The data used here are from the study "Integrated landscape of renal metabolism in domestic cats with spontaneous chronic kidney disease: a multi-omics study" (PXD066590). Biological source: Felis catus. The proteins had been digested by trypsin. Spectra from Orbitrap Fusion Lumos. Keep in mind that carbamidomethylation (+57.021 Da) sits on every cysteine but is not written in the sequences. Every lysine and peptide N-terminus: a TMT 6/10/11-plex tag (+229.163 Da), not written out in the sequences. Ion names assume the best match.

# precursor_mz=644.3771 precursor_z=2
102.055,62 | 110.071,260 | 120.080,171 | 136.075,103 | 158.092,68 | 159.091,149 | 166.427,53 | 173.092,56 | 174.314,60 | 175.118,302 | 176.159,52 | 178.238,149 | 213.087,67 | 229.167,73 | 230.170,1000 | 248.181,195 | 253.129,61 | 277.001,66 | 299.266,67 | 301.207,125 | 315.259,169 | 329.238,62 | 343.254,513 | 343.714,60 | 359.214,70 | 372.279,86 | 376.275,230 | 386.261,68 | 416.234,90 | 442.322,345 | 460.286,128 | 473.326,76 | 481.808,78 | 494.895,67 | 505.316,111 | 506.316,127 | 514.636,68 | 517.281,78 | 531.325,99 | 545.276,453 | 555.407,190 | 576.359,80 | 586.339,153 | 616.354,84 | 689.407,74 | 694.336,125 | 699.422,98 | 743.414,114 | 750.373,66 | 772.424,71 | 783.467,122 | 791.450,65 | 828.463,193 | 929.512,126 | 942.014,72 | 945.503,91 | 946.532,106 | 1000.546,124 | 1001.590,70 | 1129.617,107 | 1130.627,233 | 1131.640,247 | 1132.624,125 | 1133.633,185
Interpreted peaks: {"E immonium": 102.055, "y1-NH3": 158.092, "y1": 175.118, "cleaved tag": 230.170, "a1": 315.259, "b1": 343.254, "y7++": 416.234, "y4": 460.286, "b3": 586.339, "b4": 699.422, "b5": 828.463, "b6": 929.512, "y8": 945.503, "b7": 1000.546}
Top candidate: LNEIETALR (prob. 99%)
Share of listed intensity explained: 34% | Precursor neutral mass: 1286.740 Da